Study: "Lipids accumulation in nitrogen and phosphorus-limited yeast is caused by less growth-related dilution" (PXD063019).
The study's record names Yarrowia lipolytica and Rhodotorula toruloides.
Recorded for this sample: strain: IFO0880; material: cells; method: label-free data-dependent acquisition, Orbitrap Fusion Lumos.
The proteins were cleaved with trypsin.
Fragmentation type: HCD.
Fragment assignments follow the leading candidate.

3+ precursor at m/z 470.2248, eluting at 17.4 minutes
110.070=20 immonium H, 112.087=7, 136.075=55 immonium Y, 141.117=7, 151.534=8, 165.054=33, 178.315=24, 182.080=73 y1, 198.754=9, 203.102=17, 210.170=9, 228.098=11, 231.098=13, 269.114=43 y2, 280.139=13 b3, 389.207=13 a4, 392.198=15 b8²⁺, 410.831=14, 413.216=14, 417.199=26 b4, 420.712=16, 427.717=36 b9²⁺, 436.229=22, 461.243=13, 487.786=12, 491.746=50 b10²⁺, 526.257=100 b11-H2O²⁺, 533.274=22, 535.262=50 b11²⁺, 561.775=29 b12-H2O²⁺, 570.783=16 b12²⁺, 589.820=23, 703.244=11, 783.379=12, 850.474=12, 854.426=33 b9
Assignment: AAHHPPTAAQSASY
Confidence: 0.99
Other contenders: none in contention
Calculated mass: 1407.6531 Da
Mass error: -0.4 ppm
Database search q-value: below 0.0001
Source protein: tRNA-splicing endonuclease subunit Sen34 (FGENESH: predicted gene_7.242, A0A0K3CLB9)
Protein's organism: Rhodotorula toruloides
Order taken from the database: A1-H3, P5-A8